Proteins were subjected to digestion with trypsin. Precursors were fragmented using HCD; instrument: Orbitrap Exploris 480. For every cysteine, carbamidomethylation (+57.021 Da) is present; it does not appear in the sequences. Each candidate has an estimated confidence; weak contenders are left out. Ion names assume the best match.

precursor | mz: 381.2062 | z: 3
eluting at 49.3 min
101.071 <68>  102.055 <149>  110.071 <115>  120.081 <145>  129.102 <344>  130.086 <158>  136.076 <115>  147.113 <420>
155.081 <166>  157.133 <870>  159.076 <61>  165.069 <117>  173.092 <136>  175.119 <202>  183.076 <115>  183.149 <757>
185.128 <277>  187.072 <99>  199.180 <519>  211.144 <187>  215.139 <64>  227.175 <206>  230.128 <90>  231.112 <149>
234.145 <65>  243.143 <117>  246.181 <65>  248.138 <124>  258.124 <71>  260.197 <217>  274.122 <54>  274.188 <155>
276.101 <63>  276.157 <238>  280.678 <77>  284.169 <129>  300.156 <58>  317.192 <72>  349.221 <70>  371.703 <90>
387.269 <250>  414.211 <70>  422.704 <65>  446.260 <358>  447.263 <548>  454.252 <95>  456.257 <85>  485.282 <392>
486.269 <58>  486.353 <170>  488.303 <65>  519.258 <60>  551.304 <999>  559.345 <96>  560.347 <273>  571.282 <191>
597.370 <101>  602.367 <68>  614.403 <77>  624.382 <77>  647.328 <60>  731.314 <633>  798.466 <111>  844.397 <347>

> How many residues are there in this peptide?
It contains 10 residues.

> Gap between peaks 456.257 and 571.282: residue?
That is a gap of 115.025, so it matches aspartate (D) (residue mass 115.027).

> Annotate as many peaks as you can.
m/z 110.071: imm H
m/z 129.102: y1-H2O+
m/z 130.086: y1-NH3+
m/z 147.113: y1+
m/z 157.133: a2+
m/z 185.128: b2+
m/z 284.169: y2+
m/z 422.704: y7++
m/z 456.257: y4+
m/z 571.282: y5+
m/z 731.314: y6+
m/z 844.397: y7+

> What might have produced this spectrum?
ALILCDTAHK
Estimated confidence: secure

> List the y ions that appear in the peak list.
y1, y2, y4, y5, y6 and y7.

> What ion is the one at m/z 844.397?
Identity of m/z 844.397: y7+ - the last 7 residues (LCDTAHK), charge 1+.

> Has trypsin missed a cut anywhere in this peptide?
None.